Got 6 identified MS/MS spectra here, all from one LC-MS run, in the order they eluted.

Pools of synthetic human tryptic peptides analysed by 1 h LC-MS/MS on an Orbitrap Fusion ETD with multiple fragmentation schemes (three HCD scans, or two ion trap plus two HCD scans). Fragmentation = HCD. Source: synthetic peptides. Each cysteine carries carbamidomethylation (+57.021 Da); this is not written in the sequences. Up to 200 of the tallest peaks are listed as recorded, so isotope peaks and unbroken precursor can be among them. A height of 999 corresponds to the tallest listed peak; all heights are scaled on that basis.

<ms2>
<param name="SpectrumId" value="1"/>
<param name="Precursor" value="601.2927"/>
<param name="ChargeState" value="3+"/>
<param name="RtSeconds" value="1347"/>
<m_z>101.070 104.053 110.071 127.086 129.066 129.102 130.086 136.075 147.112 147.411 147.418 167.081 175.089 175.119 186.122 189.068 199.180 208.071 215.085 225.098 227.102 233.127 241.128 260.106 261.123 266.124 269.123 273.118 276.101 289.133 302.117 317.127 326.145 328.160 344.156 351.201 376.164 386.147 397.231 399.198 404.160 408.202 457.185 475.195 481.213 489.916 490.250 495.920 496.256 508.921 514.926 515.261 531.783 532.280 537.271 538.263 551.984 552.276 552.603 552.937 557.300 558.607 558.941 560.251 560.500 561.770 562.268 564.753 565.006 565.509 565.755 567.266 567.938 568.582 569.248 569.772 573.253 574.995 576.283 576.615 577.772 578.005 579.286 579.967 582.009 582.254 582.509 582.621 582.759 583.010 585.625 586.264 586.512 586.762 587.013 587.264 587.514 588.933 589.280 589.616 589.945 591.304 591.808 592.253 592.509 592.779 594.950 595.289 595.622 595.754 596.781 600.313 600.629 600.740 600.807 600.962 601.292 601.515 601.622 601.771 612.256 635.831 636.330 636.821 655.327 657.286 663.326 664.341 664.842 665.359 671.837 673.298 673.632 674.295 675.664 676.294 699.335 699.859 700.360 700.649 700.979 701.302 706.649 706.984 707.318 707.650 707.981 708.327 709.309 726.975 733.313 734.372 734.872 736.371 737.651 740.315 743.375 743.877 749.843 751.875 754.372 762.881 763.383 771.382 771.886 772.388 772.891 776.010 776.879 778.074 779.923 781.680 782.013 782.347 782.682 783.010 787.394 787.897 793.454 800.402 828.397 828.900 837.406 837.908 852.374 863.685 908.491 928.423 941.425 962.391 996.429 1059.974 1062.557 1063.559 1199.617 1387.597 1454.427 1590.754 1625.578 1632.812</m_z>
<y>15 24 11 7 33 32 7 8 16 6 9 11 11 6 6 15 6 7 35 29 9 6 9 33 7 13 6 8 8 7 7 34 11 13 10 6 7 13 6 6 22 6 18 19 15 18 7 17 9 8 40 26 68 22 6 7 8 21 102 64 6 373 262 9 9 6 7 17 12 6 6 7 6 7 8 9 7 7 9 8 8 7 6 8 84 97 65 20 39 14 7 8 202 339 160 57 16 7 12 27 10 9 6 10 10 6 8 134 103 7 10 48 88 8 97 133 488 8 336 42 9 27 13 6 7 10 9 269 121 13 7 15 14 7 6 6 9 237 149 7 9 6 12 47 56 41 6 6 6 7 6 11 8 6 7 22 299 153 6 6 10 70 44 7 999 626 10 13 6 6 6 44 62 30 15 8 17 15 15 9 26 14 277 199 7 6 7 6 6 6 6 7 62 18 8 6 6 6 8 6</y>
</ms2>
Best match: GAMGSAGAHPGDKLGGSGFK, 99%
Formula: C76H120N24O25S; Precursor error: -0.8 ppm; Explained intensity: 66%
Fragment ions: y1 at 147.11, y3 at 351.20, y6 at 552.28, y7 at 665.36, y8 at 793.45, y8^2+ at 397.23, y9 at 908.49, y11 at 1062.56, y11^2+ at 531.78, y12 at 1199.62, y13^2+ at 635.83, y14^2+ at 664.34, y15^2+ at 699.86, y16^2+ at 743.38, y17^2+ at 771.89, y17^3+ at 514.93, y18^2+ at 837.41, y18^3+ at 558.61, b2 at 129.07, b3 at 260.11, b4 at 317.13, b5 at 404.16, b6 at 475.20, b9 at 740.32, y1-H2O at 129.10, y1-NH3 at 130.09, y12-H2O^2+ at 591.30, y16-H2O^2+ at 734.37, y17-H2O^2+ at 762.88, b5-H2O at 386.15, b6-H2O at 457.19, b13-H2O^2+ at 560.25, a2 at 101.07, a4 at 289.13, a5 at 376.16, p-H2O^3+ at 595.29, p^3+ at 601.29, MG internal at 189.07, GAH internal at 266.12, GSAG internal at 273.12, MGS internal at 276.10, imm(M) at 104.05, imm(H) at 110.07, y17^3+ iso1 at 515.26, y11^2+ iso1 at 532.28, y18^3+ iso1 at 558.94, y12-H2O^2+ iso1 at 591.81, p-H2O^3+ iso1 at 595.62, p^3+ iso1 at 601.62, y13^2+ iso1 at 636.33, y14^2+ iso1 at 664.84, y15^2+ iso1 at 700.36, y16-H2O^2+ iso1 at 734.87, y16^2+ iso1 at 743.88, y17-H2O^2+ iso1 at 763.38, y17^2+ iso1 at 772.39, y17^2+ iso2 at 772.89, y18^2+ iso1 at 837.91, y11 iso1 at 1063.56

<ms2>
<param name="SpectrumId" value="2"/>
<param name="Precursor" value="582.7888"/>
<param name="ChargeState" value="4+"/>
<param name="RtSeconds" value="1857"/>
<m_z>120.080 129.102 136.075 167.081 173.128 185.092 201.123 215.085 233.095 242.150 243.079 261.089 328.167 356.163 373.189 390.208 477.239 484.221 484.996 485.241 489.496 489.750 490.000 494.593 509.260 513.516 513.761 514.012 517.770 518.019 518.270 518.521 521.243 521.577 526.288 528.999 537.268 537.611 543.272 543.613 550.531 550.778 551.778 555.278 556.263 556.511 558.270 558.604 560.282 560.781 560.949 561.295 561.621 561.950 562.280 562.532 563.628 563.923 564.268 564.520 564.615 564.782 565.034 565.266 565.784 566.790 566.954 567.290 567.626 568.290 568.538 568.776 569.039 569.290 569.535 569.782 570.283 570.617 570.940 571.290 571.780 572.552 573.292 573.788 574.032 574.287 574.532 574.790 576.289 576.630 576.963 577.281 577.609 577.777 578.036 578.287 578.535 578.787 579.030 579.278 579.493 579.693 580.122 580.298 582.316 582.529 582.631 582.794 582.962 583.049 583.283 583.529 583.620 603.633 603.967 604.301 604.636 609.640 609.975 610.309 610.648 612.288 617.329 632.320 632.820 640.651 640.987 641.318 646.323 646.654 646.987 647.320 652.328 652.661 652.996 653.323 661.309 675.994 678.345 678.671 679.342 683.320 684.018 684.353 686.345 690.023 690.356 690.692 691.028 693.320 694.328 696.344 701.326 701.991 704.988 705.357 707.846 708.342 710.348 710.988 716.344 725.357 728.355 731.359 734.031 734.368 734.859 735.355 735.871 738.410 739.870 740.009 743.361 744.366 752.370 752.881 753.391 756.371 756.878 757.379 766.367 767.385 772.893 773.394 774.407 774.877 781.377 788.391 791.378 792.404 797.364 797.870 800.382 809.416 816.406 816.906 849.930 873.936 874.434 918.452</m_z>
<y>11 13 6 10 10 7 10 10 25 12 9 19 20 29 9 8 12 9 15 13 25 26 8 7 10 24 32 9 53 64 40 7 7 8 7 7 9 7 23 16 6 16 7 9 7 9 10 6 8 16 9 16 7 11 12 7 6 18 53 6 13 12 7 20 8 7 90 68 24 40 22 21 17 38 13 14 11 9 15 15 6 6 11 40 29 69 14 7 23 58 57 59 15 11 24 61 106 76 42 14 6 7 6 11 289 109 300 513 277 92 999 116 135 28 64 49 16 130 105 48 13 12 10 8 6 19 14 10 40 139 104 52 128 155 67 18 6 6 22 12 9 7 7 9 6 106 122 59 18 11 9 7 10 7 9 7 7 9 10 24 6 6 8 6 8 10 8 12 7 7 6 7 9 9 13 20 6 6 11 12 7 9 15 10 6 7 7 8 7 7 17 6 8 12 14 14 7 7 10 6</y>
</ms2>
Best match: EMIQQAEQHTRVALESSQSR, 99%
Formula: C94H158N32O35S; Precursor error: -1.2 ppm; Explained intensity: 27%
Fragment ions: y3 at 390.21, y4 at 477.24, y5 at 564.27, y6 at 693.32, y11^2+ at 617.33, y14^3+ at 543.27, y15^2+ at 849.93, y15^3+ at 566.95, y16^3+ at 609.64, y17^3+ at 652.33, y17^4+ at 489.50, y18^3+ at 690.02, y18^4+ at 517.77, y19^4+ at 550.53, b2 at 261.09, b6 at 701.33, y3-NH3 at 373.19, y7-H2O at 788.39, b2-H2O at 243.08, b3-H2O at 356.16, b4-H2O at 484.22, b5-H2O at 612.29, b6-H2O at 683.32, b13-H2O^2+ at 752.88, b14-H2O^2+ at 809.42, b15-H2O^2+ at 873.94, b15-NH3^2+ at 874.43, a2 at 233.10, p-H2O^4+ at 578.29, p-NH3^4+ at 578.54, y17^4+ iso1 at 489.75, y17^4+ iso2 at 490.00, y18^4+ iso1 at 518.02, y18^4+ iso2 at 518.27, y18^4+ iso3 at 518.52, y15^3+ iso1 at 567.29, y15^3+ iso2 at 567.63, p-NH3^4+ iso1 at 578.79, y16^3+ iso1 at 609.98, y16^3+ iso2 at 610.31, y16^3+ iso3 at 610.65, y17^3+ iso1 at 652.66, y17^3+ iso2 at 653.00, y18^3+ iso1 at 690.36, y18^3+ iso2 at 690.69, y18^3+ iso3 at 691.03, y6 iso1 at 694.33

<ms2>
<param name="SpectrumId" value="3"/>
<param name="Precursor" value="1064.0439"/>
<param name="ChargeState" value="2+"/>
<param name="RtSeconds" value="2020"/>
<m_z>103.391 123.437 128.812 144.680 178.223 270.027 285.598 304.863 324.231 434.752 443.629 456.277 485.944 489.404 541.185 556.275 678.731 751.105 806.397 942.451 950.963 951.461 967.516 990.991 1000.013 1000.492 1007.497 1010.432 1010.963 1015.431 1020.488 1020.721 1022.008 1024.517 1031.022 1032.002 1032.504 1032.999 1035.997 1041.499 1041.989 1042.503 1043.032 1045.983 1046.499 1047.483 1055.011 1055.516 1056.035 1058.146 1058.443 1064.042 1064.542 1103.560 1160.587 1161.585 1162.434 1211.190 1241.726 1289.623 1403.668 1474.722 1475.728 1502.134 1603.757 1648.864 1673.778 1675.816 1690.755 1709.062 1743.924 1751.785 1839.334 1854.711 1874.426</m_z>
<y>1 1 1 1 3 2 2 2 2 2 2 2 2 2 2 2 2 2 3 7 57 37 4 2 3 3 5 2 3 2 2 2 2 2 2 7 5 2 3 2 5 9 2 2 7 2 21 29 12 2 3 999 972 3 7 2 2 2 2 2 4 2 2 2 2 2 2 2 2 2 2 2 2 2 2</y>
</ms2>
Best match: ILPLSEANEGPSLGNRACTK, 99%
Formula: C89H151N27O31S; Precursor error: -2.7 ppm; Explained intensity: 92%
Fragment ions: y7 at 806.40, y10 at 1103.56, y11 at 1160.59, y12 at 1289.62, y13 at 1403.67, y14 at 1474.72, y15 at 1603.76, y16 at 1690.76, y18^2+ at 950.96, y19^2+ at 1007.50, b3 at 324.23, b9 at 967.52, b10 at 1024.52, b16 at 1648.86, b19^2+ at 990.99, y16-NH3 at 1673.78, y18-NH3^2+ at 942.45, b15-NH3 at 1475.73, p^2+ at 1064.04, y18^2+ iso1 at 951.46, p^2+ iso1 at 1064.54, y11 iso1 at 1161.59

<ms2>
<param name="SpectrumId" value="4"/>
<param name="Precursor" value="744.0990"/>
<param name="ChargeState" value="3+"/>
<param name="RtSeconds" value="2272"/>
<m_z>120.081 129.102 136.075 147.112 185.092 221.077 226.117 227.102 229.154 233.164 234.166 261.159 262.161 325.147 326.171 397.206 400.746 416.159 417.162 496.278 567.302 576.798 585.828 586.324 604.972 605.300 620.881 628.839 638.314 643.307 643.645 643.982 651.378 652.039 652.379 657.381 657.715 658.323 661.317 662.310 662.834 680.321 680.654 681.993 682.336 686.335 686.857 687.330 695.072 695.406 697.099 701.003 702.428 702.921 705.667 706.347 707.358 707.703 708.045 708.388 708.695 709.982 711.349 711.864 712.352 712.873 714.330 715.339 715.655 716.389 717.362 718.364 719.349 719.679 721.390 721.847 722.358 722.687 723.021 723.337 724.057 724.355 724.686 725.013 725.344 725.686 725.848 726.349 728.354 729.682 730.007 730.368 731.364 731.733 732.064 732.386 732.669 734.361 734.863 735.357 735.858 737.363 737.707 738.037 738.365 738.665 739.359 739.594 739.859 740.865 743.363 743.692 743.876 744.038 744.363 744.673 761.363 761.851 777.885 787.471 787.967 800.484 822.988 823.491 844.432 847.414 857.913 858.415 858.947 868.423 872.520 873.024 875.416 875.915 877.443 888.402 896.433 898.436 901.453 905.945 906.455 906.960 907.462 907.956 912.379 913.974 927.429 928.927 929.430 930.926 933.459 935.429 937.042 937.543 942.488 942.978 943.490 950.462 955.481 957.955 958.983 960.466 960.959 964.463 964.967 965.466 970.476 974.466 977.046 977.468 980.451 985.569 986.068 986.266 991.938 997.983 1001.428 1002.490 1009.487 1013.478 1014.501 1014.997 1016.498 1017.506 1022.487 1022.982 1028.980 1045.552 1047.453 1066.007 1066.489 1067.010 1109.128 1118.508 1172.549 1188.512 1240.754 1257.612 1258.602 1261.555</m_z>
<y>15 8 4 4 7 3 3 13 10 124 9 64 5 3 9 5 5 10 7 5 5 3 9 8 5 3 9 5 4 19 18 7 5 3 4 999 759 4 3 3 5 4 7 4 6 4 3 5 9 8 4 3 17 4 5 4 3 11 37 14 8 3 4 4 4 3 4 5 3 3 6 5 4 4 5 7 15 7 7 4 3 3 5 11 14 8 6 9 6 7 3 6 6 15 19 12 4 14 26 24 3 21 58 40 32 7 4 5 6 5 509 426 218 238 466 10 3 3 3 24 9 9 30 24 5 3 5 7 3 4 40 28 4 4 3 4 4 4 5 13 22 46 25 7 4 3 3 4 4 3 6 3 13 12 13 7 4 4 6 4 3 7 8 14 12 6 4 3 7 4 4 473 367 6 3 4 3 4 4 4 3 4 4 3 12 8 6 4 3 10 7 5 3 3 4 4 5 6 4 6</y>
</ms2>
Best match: FIPEVAVAYPKSKPLTTQIK, 90%
Formula: C106H172N24O28; Precursor error: -0.9 ppm; Explained intensity: 50%
Fragment ions: y1 at 147.11, y7 at 800.48, y7^2+ at 400.75, y11 at 1240.75, y11^2+ at 620.88, y14^2+ at 787.47, y15^2+ at 822.99, y16^2+ at 872.52, y17^2+ at 937.04, y18^2+ at 985.57, y18^3+ at 657.38, y19^3+ at 695.07, b2 at 261.16, y1-H2O at 129.10, b18-H2O^2+ at 977.05, a2 at 233.16, PEV internal at 326.17, PEVA internal at 397.21, PEVAV internal at 496.28, imm(F) at 120.08, imm(Y) at 136.08, a2 iso1 at 234.17, b2 iso1 at 262.16, y18^3+ iso1 at 657.72, y19^3+ iso1 at 695.41, y14^2+ iso1 at 787.97, y15^2+ iso1 at 823.49, y16^2+ iso1 at 873.02, y17^2+ iso1 at 937.54, y18^2+ iso1 at 986.07

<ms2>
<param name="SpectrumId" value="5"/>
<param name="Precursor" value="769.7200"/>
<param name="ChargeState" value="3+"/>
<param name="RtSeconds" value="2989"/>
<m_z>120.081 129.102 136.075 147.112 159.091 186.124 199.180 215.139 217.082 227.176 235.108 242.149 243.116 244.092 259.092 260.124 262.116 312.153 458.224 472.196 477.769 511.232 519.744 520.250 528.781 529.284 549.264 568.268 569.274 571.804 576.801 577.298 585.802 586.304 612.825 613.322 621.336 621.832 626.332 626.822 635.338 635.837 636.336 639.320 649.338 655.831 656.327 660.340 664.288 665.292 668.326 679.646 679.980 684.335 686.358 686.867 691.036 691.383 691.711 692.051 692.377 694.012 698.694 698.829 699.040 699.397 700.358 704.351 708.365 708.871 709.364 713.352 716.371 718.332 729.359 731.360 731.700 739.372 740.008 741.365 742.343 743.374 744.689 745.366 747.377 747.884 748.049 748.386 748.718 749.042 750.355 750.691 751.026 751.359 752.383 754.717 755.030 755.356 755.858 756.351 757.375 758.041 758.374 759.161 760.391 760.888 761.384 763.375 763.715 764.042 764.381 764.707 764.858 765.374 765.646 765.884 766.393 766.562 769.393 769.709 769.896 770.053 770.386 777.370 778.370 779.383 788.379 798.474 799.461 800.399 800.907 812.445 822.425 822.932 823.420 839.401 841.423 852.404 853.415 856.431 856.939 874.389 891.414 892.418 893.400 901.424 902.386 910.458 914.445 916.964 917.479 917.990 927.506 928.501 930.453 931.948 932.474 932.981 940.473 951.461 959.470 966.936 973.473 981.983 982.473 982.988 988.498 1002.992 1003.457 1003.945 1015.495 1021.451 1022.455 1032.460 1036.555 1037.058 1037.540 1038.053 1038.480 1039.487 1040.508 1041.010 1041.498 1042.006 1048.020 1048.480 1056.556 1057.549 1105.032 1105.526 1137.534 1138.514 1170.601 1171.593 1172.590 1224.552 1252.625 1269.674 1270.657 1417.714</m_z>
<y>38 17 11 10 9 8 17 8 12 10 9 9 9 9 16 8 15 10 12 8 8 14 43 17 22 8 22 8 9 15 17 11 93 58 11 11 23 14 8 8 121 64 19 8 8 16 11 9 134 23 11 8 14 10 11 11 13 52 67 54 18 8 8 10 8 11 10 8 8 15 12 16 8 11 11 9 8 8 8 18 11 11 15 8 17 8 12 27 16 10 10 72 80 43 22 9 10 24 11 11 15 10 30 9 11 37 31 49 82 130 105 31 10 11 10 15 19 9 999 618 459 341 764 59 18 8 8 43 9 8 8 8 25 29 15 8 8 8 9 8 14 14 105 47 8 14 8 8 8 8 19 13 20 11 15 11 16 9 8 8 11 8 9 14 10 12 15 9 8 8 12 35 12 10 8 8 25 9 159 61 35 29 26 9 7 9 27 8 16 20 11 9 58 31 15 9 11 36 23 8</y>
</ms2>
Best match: DTLQKLVEENVFNIDSNNSK, 99%
Formula: C98H159N27O37; Precursor error: -0.4 ppm; Explained intensity: 29%
Fragment ions: y1 at 147.11, y5 at 549.26, y6 at 664.29, y7 at 777.37, y8 at 891.41, y9 at 1038.48, y9^2+ at 519.74, y10 at 1137.53, y10^2+ at 569.27, y13^2+ at 755.36, b2 at 217.08, b4 at 458.22, b6 at 699.40, b7 at 798.47, b8 at 927.51, b9 at 1056.56, b9^2+ at 528.78, b10 at 1170.60, b10^2+ at 585.80, b11 at 1269.67, b11^2+ at 635.34, b12^2+ at 708.87, b13^2+ at 765.88, b14^2+ at 822.43, y1-H2O at 129.10, y8-NH3 at 874.39, y9-NH3 at 1021.45, y9-NH3^2+ at 511.23, y15-H2O^2+ at 852.40, y16-NH3^2+ at 916.96, y18-NH3^2+ at 1037.54, b3-H2O at 312.15, b10-H2O^2+ at 576.80, b11-NH3 at 1252.63, b11-H2O^2+ at 626.33, b11-NH3^2+ at 626.82, b12-NH3^2+ at 700.36, b13-NH3^2+ at 757.38, b16-H2O^2+ at 914.45, p-H2O^3+ at 763.72, p-NH3^3+ at 764.04, TL internal at 215.14, LQ internal at 242.15, EN internal at 244.09, EE internal at 259.09, FN internal at 262.12, imm(F) at 120.08, y9^2+ iso1 at 520.25, b9^2+ iso1 at 529.28, b10-H2O^2+ iso1 at 577.30, b10^2+ iso1 at 586.30, b11^2+ iso1 at 635.84, b11^2+ iso2 at 636.34, y6 iso1 at 665.29, y13^2+ iso1 at 755.86, p-NH3^3+ iso1 at 764.38, b13^2+ iso1 at 766.39, y7 iso1 at 778.37, b14^2+ iso1 at 822.93, y8 iso1 at 892.42, b8 iso1 at 928.50, y9-NH3 iso1 at 1022.46, y9 iso1 at 1039.49

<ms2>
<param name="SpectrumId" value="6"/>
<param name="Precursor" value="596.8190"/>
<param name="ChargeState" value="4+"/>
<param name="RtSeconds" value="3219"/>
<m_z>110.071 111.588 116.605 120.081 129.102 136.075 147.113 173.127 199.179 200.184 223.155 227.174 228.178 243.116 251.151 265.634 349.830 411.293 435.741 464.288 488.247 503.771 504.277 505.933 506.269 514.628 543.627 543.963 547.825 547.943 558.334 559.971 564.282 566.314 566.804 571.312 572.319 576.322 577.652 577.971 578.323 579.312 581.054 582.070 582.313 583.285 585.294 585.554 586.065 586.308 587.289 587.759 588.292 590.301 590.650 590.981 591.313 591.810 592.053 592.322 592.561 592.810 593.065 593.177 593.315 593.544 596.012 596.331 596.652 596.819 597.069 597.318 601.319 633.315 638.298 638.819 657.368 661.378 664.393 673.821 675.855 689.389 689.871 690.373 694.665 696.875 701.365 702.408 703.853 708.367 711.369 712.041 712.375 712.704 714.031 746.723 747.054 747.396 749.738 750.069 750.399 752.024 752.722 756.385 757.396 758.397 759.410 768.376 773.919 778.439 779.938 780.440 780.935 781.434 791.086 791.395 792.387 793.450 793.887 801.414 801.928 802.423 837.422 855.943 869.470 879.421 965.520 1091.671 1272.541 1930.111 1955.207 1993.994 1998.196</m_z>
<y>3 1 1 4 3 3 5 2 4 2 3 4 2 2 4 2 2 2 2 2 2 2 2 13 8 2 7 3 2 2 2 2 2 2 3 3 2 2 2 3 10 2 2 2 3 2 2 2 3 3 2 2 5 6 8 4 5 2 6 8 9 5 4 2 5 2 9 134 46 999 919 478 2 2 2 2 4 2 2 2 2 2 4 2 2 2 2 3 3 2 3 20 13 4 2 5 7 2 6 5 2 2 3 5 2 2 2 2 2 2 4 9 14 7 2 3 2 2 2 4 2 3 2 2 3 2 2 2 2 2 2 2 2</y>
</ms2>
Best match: HITQLNRECLLHLFSFLDK, 99%
Formula: C108H170N30O29S; Precursor error: -0.1 ppm; Explained intensity: 85%
Fragment ions: y1 at 147.11, y6 at 756.39, y7 at 869.47, y8^2+ at 503.77, y11^2+ at 696.88, y13^3+ at 559.97, y17^3+ at 712.04, y18^3+ at 749.74, b2 at 251.15, b10^2+ at 633.32, b11^2+ at 689.87, b12^3+ at 505.93, b13^3+ at 543.63, b17^3+ at 708.37, b18^3+ at 746.72, y1-H2O at 129.10, y4-H2O at 504.28, b5-NH3 at 576.32, b8-NH3^2+ at 488.25, a2 at 223.16, p-H2O^4+ at 592.32, p-NH3^4+ at 592.56, p^4+ at 596.82, imm(H) at 110.07, imm(F) at 120.08, b12^3+ iso1 at 506.27, b13^3+ iso1 at 543.96, p-NH3^4+ iso1 at 592.81, p-NH3^4+ iso2 at 593.07, p-NH3^4+ iso3 at 593.32, p^4+ iso1 at 597.07, p^4+ iso2 at 597.32, b11^2+ iso1 at 690.37, y17^3+ iso1 at 712.38, y17^3+ iso2 at 712.70, b18^3+ iso1 at 747.05, b18^3+ iso2 at 747.40, y18^3+ iso1 at 750.07, y18^3+ iso2 at 750.40